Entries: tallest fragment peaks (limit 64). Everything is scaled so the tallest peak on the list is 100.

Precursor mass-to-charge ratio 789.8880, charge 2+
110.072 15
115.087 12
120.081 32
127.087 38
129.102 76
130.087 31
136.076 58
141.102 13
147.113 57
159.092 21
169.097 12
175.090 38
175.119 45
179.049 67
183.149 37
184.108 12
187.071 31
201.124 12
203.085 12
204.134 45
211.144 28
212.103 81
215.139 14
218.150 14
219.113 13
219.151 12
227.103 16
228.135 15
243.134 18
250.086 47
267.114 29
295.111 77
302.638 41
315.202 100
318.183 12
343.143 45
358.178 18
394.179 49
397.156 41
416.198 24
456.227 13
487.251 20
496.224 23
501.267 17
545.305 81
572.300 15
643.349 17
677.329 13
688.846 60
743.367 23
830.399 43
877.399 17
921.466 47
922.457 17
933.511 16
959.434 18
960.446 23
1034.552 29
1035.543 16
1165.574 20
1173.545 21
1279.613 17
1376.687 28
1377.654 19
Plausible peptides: {"AMPNMLMFRPADGK": "99%"}
Modified residues: none | Elemental formula: C68H111N19O18S3 | Source protein: transketolase (LOC100837200, I1H1V5) | Location: 563-576 | Taxon: Brachypodium distachyon | Precursor neutral mass: 1577.761 Da | Residues whose order the peaks leave open: A1-M2, M7-F8, P10-D12
Marked peaks: 120.081 Imm-F, 129.102 y1-H2O, 130.087 y1-NH3, 147.113 y1, 175.090 a2, 203.085 b2, 204.134 y2, 343.143 int(MPN), 397.156 b4-NH3, 456.227 int(PNML), 487.251 y5, 643.349 y6, 688.846 y12(2+), 921.466 y8, 1034.552 y9, 1165.574 y10, 1279.613 y11, 1376.687 y12

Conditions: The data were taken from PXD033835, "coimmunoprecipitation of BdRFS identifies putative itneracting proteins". Sample: Brachypodium distachyon. Proteins were digested with trypsin. For these measurements the instrument was Q Exactive HF and fragmentation was done by HCD.